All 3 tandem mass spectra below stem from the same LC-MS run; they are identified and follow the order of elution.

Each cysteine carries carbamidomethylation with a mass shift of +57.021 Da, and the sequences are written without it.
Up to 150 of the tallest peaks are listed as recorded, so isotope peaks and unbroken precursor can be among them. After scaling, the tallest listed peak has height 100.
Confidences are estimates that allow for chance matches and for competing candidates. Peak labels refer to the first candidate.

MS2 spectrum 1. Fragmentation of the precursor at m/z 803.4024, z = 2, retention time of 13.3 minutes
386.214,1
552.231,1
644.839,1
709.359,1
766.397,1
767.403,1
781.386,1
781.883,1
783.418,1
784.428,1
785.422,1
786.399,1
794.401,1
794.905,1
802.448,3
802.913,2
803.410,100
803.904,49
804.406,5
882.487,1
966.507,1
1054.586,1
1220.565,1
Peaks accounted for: 386.214 = y4; 783.418 = y8; 882.487 = y9; 644.839 = y13^2; 709.359 = y14^2; 552.231 = b5; 766.397 = y8-NH3; 966.507 = y10-NH3; 794.401 = prec-H2O^2; 767.403 = y8-NH3 M+1; 784.428 = y8 M+1; 794.905 = prec-H2O^2 M+1
Sequence: STEYAATVPSGRPGGR
Certainty: 90%
Molecular formula: C67H108N22O24
Calculated monoisotopic mass: 1604.7907 Da
Precursor mass error: -0.3 ppm

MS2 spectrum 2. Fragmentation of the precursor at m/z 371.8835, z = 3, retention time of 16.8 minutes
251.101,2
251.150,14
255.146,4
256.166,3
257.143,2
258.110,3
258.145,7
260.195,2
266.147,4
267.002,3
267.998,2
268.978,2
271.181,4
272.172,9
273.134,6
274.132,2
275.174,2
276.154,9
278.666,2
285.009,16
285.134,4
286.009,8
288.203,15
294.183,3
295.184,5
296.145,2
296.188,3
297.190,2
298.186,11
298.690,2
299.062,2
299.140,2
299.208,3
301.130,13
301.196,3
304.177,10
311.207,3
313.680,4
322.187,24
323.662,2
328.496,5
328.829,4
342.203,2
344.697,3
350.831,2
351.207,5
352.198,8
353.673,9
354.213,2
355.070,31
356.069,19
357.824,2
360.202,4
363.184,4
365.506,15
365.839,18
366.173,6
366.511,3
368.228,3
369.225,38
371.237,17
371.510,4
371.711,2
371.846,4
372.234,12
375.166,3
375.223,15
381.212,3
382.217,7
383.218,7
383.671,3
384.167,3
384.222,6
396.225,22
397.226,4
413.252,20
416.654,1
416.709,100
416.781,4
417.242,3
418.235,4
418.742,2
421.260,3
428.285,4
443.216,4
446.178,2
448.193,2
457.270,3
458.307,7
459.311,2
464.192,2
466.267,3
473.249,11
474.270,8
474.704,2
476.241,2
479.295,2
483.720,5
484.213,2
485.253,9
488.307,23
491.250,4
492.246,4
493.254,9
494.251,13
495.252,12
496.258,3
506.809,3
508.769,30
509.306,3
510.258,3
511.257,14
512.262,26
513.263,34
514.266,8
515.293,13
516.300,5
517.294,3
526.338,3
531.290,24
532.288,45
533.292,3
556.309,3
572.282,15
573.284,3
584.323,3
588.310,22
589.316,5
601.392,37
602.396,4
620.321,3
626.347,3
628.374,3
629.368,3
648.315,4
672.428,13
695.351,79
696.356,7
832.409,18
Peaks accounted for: 288.203 = y2; 417.242 = y3; 474.270 = y4; 531.290 = y5; 266.147 = y5^2; 588.310 = y6; 351.207 = y7^2; 299.208 = b3; 413.252 = b4; 526.338 = b5; 271.181 = y2-NH3; 257.143 = y5-H2O^2; 396.225 = b4-NH3; 509.306 = b5-NH3; 397.226 = b4-NH3 M+1; 589.316 = y6 M+1
Sequence: KGLNLGGGEIR
Certainty: 90%
Molecular formula: C47H84N16O15
Calculated monoisotopic mass: 1112.6302 Da
Precursor mass error: -1.4 ppm
Likely also present: VAIHYYPPR, charge 3, m/z 372.54; its peaks: 272.172 = y2; 369.225 = y3; 532.288 = y4; 584.323 = b5; 695.351 = y5; 832.409 = y6

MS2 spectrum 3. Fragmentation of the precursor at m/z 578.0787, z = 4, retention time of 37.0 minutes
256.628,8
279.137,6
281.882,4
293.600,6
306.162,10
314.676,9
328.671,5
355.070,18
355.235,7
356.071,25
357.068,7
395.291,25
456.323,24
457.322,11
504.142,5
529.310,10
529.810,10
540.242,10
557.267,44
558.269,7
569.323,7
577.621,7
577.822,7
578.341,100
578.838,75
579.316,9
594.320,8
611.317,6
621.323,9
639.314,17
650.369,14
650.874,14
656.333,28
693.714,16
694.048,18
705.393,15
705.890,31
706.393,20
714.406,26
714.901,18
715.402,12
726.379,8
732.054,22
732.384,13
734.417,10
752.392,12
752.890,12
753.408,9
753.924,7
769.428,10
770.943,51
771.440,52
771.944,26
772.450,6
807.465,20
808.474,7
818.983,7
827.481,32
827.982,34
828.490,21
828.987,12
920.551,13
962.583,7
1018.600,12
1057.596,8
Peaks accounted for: 456.323 = y4; 807.465 = y7; 920.551 = y8; 1057.596 = y9; 529.310 = y9^2; 650.369 = y11^2; 714.406 = y12^2; 770.943 = y13^2; 827.481 = y14^2; 557.267 = b5; 656.333 = b6; 769.428 = b7; 705.393 = y12-H2O^2; 705.890 = y12-NH3^2; 818.983 = y14-NH3^2; 540.242 = b5-NH3; 639.314 = b6-NH3; 752.392 = b7-NH3; 355.235 = internal-LLQ; 457.322 = y4 M+1; 529.810 = y9^2 M+1; 558.269 = b5 M+1; 650.874 = y11^2 M+1; 706.393 = y12-NH3^2 M+1; 714.901 = y12^2 M+1; 715.402 = y12^2 M+2; 771.440 = y13^2 M+1; 771.944 = y13^2 M+2; 772.450 = y13^2 M+3; 808.474 = y7 M+1; 827.982 = y14^2 M+1; 828.490 = y14^2 M+2; 828.987 = y14^2 M+3
Sequence: LSQNNVLLQLEHISTYPLVK
Certainty: 90%
Molecular formula: C105H173N27O31
Calculated monoisotopic mass: 2308.2791 Da
Precursor mass error: +2.9 ppm

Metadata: Source organism: Myxococcus xanthus DK 1622. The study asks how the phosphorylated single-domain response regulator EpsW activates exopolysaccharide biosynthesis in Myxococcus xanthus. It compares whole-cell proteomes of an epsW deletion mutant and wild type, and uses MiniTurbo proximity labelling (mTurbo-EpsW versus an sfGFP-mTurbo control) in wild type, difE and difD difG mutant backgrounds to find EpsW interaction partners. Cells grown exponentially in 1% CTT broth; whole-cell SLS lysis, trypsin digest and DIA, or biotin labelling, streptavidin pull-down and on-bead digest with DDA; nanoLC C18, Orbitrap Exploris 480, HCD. The sample: strain: DK1622 background; material: cells. Digest: trypsin. The peptide ions were fragmented by HCD; the mass spectrometer was Orbitrap Exploris 480.